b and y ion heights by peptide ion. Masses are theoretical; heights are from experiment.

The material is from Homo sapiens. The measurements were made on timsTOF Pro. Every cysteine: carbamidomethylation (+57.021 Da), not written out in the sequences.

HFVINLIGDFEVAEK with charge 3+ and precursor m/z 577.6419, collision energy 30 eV
285.13 | 90 = b2+
347.19 | 78 = y3+
384.20 | 61 = b3+
446.26 | 78 = y4+
497.29 | 100 = b4+
505.28 | 9 = b9++
560.80 | 61 = y10++
575.30 | 54 = y5+
611.33 | 64 = b5+
722.37 | 37 = y6+
724.41 | 47 = b6+
894.42 | 49 = y8+
1007.50 | 72 = y9+

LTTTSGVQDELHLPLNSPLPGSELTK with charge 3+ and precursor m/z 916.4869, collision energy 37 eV
417.23 | 76 = b4+
504.27 | 76 = b5+
561.29 | 63 = b6+
634.34 | 67 = y6+
641.82 | 71 = b12++
660.36 | 71 = b7+
676.87 | 75 = y13++
698.36 | 91 = b13++
731.39 | 59 = y7+
733.42 | 38 = y14++
788.41 | 64 = b8+
844.48 | 92 = y8+
903.97 | 95 = b17++
941.53 | 94 = y9+
980.52 | 58 = y18++
1009.03 | 22 = b19++
1028.56 | 29 = y10+
1032.48 | 92 = b10+
1044.55 | 50 = y19++
1094.09 | 56 = y20++
1122.60 | 49 = y21++
1166.11 | 73 = y22++
1216.64 | 47 = y23++
1317.68 | 100 = y25++
1352.74 | 43 = y13+
1395.71 | 22 = b13+

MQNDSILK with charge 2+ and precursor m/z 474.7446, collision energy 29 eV
260.20 | 30 = y2+
373.28 | 25 = y3+
374.15 | 19 = b3+
460.31 | 3 = y4+
575.34 | 24 = y5+
576.21 | 28 = b5+
689.29 | 29 = b6+
689.38 | 100 = y6+
817.44 | 21 = y7+

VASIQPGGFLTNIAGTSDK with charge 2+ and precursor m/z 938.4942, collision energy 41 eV
371.23 | 100 = b4+
450.22 | 77 = y4+
499.29 | 37 = b5+
507.24 | 96 = y5+
578.28 | 76 = y6+
596.34 | 73 = b6+
805.41 | 53 = y8+
857.45 | 72 = b9+
906.45 | 68 = y9+
1019.54 | 58 = y10+
1166.61 | 38 = y11+
1377.70 | 65 = y14+
1505.76 | 41 = y15+